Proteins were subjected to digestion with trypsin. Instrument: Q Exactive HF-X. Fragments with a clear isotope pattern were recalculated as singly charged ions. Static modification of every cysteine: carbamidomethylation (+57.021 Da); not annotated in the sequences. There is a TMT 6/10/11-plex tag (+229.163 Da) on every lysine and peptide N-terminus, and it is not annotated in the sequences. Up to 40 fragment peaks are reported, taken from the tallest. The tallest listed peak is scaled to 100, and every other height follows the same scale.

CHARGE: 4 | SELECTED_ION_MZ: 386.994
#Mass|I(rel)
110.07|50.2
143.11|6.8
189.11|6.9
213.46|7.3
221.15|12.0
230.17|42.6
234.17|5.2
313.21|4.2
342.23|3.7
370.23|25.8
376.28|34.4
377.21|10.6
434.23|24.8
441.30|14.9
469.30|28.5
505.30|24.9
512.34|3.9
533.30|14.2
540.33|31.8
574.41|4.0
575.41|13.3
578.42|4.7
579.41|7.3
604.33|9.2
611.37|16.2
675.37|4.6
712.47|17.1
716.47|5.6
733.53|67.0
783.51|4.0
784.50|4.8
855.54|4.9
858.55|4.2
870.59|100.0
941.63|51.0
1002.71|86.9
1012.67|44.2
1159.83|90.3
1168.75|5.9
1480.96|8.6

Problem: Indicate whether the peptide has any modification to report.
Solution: Yes, this peptide carries oxidation on M1.

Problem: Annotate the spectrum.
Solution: 376.28 is y1 +K; 733.53 is y2 +K; 870.59 is y3 +H; 941.63 is y4 +A; 1012.67 is y5 +A; 1168.75 is y7 +GV; 377.21 is b1 +M[Oxidation]; 434.23 is b2 +G; 533.30 is b3 +V; 604.33 is b4 +A; 675.37 is b5 +A; 370.23 is b2-CH4SO; 469.30 is b3-CH4SO; 540.33 is b4-CH4SO; 611.37 is b5-CH4SO; 505.30 is a3; 110.07 is imm H; 230.17 is intact tag

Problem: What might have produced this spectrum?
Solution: M[Oxidation]GVAAHKK
Probability: 99%
Other contenders: n/a

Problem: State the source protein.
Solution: Protein S100-A8 (S100A8, P05109), residues 78 to 85.